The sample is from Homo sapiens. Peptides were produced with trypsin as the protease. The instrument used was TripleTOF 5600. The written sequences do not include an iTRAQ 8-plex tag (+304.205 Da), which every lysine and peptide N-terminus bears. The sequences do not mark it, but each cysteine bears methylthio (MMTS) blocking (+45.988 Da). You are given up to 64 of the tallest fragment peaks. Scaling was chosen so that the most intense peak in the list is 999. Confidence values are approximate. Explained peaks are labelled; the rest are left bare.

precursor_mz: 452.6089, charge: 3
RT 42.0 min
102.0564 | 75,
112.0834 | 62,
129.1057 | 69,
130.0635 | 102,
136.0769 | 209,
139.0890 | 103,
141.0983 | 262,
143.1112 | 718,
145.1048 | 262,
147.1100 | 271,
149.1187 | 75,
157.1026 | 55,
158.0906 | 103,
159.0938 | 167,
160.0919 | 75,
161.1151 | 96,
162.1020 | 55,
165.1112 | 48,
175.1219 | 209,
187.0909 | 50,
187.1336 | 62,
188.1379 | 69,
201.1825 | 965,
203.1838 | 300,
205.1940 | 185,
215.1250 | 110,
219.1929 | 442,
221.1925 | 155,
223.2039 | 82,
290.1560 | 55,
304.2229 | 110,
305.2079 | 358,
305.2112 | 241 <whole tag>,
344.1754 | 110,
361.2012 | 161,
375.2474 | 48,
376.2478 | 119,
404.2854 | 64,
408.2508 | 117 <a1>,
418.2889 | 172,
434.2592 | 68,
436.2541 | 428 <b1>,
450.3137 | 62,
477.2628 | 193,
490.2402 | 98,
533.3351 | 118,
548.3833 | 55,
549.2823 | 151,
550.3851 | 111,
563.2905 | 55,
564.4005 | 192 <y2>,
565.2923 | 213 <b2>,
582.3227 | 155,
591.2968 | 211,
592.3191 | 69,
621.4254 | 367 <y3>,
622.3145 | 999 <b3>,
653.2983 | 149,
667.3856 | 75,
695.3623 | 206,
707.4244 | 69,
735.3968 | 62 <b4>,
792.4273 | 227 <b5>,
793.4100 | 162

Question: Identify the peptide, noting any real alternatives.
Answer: MEGIGLK [95%]

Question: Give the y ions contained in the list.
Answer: y2 and y3.

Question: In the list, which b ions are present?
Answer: b1, b2, b3, b4 and b5.

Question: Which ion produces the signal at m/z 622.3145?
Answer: Identity of m/z 622.3145: b3 - the first 3 residues (MEG), charge 1+.